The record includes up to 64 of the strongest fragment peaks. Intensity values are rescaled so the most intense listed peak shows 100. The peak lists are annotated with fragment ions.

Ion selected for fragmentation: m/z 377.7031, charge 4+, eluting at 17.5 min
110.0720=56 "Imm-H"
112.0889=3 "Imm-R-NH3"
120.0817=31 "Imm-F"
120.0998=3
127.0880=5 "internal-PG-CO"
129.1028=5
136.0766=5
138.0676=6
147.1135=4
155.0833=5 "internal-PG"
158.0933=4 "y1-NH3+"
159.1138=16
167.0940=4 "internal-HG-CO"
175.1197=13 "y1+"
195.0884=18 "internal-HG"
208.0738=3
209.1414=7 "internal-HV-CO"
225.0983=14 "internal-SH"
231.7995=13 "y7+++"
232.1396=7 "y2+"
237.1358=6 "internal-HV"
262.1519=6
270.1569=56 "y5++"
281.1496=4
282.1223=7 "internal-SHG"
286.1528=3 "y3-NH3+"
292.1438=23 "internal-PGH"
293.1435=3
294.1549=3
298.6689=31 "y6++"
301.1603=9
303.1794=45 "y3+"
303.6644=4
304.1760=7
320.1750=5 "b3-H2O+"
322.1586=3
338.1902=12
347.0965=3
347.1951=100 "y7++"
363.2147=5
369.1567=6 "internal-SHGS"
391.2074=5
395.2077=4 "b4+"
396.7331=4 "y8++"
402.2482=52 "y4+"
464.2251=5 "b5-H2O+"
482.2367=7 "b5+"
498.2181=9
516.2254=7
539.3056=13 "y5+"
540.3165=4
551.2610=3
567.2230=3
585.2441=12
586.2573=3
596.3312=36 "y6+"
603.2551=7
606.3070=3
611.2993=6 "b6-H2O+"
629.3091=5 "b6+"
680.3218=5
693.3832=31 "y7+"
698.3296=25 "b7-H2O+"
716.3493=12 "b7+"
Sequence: ISHGSFSVPGHVAGR, probability 0.99
PTMs: none
Elemental formula: C66H102N22O19
Intensity explained: 80%
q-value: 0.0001
Protein: Protein FAM151A (FAM151A, Q8WW52)

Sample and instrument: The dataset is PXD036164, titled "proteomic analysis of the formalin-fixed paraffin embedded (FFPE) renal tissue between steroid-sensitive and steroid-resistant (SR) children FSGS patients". Material from Homo sapiens was analysed. Sample details: material: kidney biopsy, formalin-fixed paraffin-embedded; clinical group: focal segmental glomerulosclerosis (children). The protease used was trypsin. Data were collected with HCD fragmentation on Q Exactive HF.